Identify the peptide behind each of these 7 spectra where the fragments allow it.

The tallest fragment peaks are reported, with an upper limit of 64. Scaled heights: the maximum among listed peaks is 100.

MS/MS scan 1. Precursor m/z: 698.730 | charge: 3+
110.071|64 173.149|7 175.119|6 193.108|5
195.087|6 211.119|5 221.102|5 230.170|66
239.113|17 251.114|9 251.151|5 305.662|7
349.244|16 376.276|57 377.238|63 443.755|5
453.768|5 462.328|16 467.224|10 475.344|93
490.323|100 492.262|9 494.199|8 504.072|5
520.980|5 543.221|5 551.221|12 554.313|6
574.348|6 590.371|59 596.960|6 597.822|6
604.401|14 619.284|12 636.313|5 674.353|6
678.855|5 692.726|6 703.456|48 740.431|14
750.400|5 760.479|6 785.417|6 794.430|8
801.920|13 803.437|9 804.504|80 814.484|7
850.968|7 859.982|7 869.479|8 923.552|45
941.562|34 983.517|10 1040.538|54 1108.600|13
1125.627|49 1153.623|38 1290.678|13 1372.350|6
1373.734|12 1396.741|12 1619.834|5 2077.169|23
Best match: [TMT6plex]-FIPH[Oxidation]ENGIHTIDVK[TMT6plex] [45%] / [TMT6plex]-FIP[Oxidation]HENGIHTIDVK[TMT6plex] [30%]
Marked peaks under the best match: 110.071 = Imm-H, 211.119 = internal-HT-CO, 221.102 = internal-HT-H2O, 230.170 = intact tag, 239.113 = internal-HT, 251.114 = internal-PH[Oxidation], 251.151 = internal-IH, 349.244 = a1, 376.276 = y1, 377.238 = b1, 462.328 = a2, 467.224 = internal-HTID, 475.344 = y2, 490.323 = b2, 492.262 = b6++, 494.199 = internal-PH[Oxidation]EN, 551.221 = internal-PH[Oxidation]ENG, 590.371 = y3, 692.726 = precursor-H2O+++, 703.456 = y4, 740.431 = b4, 804.504 = y5, 869.479 = b5, 923.552 = y6-H2O, 941.562 = y6, 983.517 = b6, 1040.538 = b7, 1125.627 = a8, 1153.623 = b8, 1290.678 = b9, 1619.834 = b12

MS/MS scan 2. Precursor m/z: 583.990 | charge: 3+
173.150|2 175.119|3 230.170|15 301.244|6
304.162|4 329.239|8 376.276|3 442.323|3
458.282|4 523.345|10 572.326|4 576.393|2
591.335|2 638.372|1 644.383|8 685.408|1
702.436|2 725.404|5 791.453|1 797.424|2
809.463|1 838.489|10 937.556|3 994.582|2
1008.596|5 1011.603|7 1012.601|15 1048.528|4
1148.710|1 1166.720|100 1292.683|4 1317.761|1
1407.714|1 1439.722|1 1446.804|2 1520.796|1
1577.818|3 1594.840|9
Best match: [TMT6plex]-LDNIW[Dioxidation]GK[TMT6plex]EER [40%]
Marked peaks: 175.119 = y1, 230.170 = intact tag, 304.162 = y2, 458.282 = b2, 572.326 = b3, 685.408 = b4, 1048.528 = y6-NH3, 1292.683 = y8, 1317.761 = b7, 1407.714 = y9, 1446.804 = b8

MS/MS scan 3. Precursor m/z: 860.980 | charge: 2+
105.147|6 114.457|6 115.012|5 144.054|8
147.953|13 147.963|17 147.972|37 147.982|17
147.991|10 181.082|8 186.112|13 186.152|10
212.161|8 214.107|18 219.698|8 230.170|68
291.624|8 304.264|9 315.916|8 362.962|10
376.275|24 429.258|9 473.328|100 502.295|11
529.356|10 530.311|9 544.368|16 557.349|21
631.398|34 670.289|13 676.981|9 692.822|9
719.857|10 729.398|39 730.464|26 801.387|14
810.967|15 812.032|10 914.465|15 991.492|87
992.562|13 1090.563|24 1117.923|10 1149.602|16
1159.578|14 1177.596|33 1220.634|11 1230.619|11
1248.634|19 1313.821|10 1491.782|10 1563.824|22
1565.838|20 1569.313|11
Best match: [TMT6plex]-VK[Succinyl]GDFDVSAPK[TMT6plex] [85%]
Marked peaks: 230.170 = intact tag, 376.275 = y1, 473.328 = y2, 529.356 = a2, 544.368 = y3, 557.349 = b2, 631.398 = y4, 729.398 = b4, 730.464 = y5, 991.492 = b6, 992.562 = y7, 1090.563 = b7, 1149.602 = a8, 1159.578 = b8-H2O, 1177.596 = b8, 1220.634 = a9, 1230.619 = b9-H2O, 1248.634 = b9

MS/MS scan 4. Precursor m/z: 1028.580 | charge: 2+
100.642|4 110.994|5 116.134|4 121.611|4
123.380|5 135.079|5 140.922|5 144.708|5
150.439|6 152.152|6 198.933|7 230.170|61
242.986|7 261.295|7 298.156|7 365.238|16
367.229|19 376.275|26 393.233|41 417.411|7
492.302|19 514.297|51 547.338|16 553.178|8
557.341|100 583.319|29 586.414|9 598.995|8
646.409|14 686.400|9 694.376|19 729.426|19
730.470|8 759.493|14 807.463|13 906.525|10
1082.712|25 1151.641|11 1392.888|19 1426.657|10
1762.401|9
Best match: [TMT6plex]-YVW[Oxidation]LVYEQSGPLK[TMT6plex] [90%]
Marked peaks: 230.170 = intact tag, 365.238 = a1, 376.275 = y1, 393.233 = b1, 492.302 = b2, 586.414 = y3, 694.376 = b3, 730.470 = y5, 807.463 = b4, 906.525 = b5

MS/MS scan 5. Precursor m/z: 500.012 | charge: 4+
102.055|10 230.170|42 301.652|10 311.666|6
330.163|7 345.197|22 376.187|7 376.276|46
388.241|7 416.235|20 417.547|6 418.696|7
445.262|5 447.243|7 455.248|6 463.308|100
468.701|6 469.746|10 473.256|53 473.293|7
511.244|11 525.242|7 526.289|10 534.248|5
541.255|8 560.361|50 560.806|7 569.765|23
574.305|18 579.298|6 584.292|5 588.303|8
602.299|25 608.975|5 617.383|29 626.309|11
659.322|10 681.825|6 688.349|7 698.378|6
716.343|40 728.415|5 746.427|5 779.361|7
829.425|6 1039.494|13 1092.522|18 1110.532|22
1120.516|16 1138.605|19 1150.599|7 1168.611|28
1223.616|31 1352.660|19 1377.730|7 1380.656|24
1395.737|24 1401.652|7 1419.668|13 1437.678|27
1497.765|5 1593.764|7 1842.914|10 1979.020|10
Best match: [TMT6plex]-DAGEGGLSLAIEGPSK[TMT6plex] with a calcium ion in place of two protons (+37.947 Da); the site is not settled [90%]
Marked peaks: 102.055 = Imm-E, 230.170 = intact tag, 345.197 = b1, 376.276 = y1, 388.241 = a2, 416.235 = b2, 445.262 = a3, 455.248 = b3-H2O, 463.308 = y2, 473.256 = b3, 560.361 = y3, 574.305 = a4, 584.292 = b4-H2O, 602.299 = b4, 617.383 = y4, 659.322 = b5, 688.349 = a6, 698.378 = y12++, 716.343 = b6, 829.425 = b7, 1150.599 = y9-H2O, 1168.611 = y9, 1352.660 = a12, 1377.730 = y12-H2O, 1380.656 = b12, 1395.737 = y12, 1419.668 = b13-H2O, 1437.678 = b13

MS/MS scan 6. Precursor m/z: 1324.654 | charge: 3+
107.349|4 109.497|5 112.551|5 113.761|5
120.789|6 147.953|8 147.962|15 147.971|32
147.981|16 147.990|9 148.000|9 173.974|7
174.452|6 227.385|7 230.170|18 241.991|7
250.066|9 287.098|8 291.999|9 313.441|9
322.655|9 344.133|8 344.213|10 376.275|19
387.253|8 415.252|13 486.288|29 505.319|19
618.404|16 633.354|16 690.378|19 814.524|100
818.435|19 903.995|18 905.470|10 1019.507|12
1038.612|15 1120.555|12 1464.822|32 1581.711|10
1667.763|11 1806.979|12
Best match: [TMT6plex]-NAAFGQSGGTSSDGNSPGNTQPSSAPTVESHPVLEK[TMT6plex] selected as M+1 [90%]
Marked peaks: 230.170 = intact tag, 287.098 = internal-DGN, 344.213 = b1, 376.275 = y1, 387.253 = a2, 415.252 = b2, 486.288 = b3, 505.319 = y2, 618.404 = y3, 633.354 = b4, 690.378 = b5, 814.524 = y5, 818.435 = b6, 903.995 = y15++, 905.470 = b7, 1019.507 = b9, 1038.612 = y7, 1120.555 = b10, 1464.822 = y11, 1667.763 = b16, 1806.979 = y15

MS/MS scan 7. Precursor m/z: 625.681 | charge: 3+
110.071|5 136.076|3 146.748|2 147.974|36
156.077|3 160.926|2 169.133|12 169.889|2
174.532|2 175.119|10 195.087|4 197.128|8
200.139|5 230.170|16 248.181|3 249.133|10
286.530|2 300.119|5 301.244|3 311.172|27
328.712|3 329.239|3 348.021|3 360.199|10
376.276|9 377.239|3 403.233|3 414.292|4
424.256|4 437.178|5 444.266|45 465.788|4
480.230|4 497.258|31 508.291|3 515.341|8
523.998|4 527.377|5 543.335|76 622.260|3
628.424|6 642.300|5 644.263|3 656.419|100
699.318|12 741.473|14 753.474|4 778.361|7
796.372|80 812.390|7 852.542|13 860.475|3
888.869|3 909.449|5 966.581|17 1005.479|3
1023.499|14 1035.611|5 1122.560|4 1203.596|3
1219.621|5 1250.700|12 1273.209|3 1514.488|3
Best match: unidentified

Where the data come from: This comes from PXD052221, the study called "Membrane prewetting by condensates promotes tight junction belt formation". Organism: Canis lupus familiaris. Digestion enzyme: trypsin. Mass spectrometer: Orbitrap Fusion Lumos.